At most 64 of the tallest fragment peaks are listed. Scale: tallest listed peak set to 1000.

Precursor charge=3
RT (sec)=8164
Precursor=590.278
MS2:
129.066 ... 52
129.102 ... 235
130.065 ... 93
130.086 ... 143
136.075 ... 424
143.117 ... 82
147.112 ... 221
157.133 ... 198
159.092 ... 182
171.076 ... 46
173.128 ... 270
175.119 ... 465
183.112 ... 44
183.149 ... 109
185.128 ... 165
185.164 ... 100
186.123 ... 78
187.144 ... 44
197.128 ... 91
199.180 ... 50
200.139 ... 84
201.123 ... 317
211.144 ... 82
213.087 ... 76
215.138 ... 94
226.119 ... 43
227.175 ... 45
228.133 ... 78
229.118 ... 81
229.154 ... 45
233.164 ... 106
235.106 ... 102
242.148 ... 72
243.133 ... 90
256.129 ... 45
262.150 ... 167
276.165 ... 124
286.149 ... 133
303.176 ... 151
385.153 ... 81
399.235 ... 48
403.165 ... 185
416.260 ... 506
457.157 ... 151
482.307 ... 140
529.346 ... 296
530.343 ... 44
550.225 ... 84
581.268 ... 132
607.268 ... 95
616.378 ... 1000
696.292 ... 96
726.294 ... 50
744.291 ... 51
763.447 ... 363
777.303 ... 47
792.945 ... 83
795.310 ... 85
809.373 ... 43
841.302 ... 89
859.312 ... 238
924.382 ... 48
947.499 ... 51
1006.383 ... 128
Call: GPTM[Oxidation]PDEDFFSLIQR
Assignment confidence: very strong, 99%
Mods: oxidation on M4
Theoretical neutral mass: 1767.8138 Da
Bond coverage: 10 of 14
Source protein: G-protein-signaling modulator 1 (Gpsm1, Q6IR34)
Protein's organism: Mus musculus
Assignments:
* 173.128 = int(SL-CO)
* 175.119 = y1+
* 183.112 = int(SL-H2O)
* 199.180 = int(LI-CO)
* 201.123 = int(SL)
* 213.087 = int(PD)
* 227.175 = int(LI)
* 228.133 = a3+
* 235.106 = int(FS)
* 242.148 = int(IQ)
* 256.129 = b3+
* 286.149 = y2-NH3+
* 303.176 = y2+
* 385.153 = b4-H2O+
* 399.235 = y3-NH3+
* 403.165 = b4+
* 416.260 = y3+
* 457.157 = int(PDED)
* 529.346 = y4+
* 616.378 = y5+
* 744.291 = b7+
* 763.447 = y6+
* 795.310 = b8-CH4SO+
* 841.302 = b8-H2O+
* 859.312 = b8+
* 1006.383 = b9+

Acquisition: Sampled organism(s): Mus musculus. Conditions of this sample: material: whole brain; genotype: microglia-specific Grb2 knockout (Cx3cr1-Cre Grb2 fl/fl); health: hydrocephalus. Protease used: trypsin. Mass spectrometer: Q Exactive Plus. Fragmentation method: HCD.